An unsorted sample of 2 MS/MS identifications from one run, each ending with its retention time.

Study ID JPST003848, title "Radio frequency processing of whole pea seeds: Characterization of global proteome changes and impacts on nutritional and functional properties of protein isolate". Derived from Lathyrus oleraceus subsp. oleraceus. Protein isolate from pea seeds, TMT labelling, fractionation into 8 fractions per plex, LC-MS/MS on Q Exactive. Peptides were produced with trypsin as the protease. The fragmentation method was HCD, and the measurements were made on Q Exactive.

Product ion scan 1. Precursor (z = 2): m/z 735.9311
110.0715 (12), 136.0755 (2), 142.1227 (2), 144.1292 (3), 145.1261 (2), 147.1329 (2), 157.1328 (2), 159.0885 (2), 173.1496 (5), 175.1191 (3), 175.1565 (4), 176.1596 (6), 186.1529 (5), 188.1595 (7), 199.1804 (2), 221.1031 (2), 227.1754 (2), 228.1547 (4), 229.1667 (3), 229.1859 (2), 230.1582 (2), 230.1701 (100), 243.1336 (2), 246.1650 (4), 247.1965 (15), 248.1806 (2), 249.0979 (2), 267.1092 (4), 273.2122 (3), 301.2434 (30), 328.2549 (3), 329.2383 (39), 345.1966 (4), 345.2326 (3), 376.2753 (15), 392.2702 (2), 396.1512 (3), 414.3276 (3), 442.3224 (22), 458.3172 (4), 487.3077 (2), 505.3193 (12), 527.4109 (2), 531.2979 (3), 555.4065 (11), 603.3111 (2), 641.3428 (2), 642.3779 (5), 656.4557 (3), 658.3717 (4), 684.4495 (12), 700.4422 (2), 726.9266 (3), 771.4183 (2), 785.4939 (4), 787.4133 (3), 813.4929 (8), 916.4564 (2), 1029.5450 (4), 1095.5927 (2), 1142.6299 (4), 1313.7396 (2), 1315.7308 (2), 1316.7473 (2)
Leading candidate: [+229.1629]-VLLEEH[+15.9949]EK[+229.1629] (0.90)
Fragment assignments: 230.1701 (whole tag), 329.2383 (b1), 301.2434 (a1), 442.3224 (b2), 376.2753 (y1), 684.4495 (b4), 505.3193 (y2), 110.0715 (immonium H), 555.4065 (b3), 813.4929 (b5), 658.3717 (y3), 785.4939 (a5), 1142.6299 (y7), 1029.5450 (y6), 414.3276 (a2), 726.9266 (precursor-H2O²⁺), 656.4557 (a4), 787.4133 (y4), 1095.5927 (b7), 487.3077 (y2-H2O), 199.1804 (int(LL-CO)), 243.1336 (int(LE)), 527.4109 (a3), 227.1754 (int(LL)), 641.3428 (y3-NH3), 916.4564 (y5)
Retention time: 37.9 min

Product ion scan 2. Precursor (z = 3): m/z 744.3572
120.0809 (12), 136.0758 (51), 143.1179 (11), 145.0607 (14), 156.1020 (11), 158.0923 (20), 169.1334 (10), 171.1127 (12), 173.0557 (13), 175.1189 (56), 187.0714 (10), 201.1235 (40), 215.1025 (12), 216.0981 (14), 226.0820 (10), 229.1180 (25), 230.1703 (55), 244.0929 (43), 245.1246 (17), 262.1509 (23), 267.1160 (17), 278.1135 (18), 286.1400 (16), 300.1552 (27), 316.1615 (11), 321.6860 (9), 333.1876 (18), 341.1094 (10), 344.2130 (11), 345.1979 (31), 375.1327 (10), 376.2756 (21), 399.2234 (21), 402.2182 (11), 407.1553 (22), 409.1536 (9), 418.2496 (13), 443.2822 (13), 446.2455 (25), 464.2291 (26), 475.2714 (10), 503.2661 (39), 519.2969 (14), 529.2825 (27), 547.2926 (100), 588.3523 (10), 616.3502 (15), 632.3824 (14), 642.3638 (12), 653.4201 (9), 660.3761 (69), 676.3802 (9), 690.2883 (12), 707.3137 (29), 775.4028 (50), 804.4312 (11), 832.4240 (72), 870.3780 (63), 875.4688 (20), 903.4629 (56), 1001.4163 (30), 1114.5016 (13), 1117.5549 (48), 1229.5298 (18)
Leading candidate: [+229.1629]-DTTLN[+0.9840]GAVDLMYNEMASR (0.99)
Fragment assignments: 547.2926 (b3), 832.4240 (b6), 660.3761 (b4), 870.3780 (y7), 175.1189 (y1), 903.4629 (b7), 230.1703 (whole tag), 136.0758 (immonium Y), 775.4028 (b5), 1117.5549 (b9), 244.0929 (int(NE)), 201.1235 (int(LN[+0.9840]-CO)), 345.1979 (b1), 1001.4163 (y8), 707.3137 (y6), 529.2825 (b3-H2O), 464.2291 (y4), 446.2455 (b2), 229.1180 (int(LN[+0.9840])), 262.1509 (y2), 407.1553 (int(YNE)), 399.2234 (int(AVDL)), 875.4688 (a7), 158.0923 (y1-NH3), 278.1135 (int(YN)), 1229.5298 (y10), 333.1876 (y3), 245.1246 (y2-NH3), 286.1400 (int(LN[+0.9840]G)), 145.0607 (int(N[+0.9840]G-CO)), 632.3824 (a4), 519.2969 (a3), 216.0981 (int(NE-CO)), 418.2496 (a2), 1114.5016 (y9), 173.0557 (int(N[+0.9840]G)), 690.2883 (y6-NH3), 215.1025 (int(VD)), 171.1127 (int(AV)), 642.3638 (b4-H2O), 804.4312 (a6), 316.1615 (y3-NH3), 143.1179 (int(AV-CO)), 226.0820 (int(NE-H2O)), 375.1327 (int(NEM)), 409.1536 (int(MYN))
Retention time: 71.7 min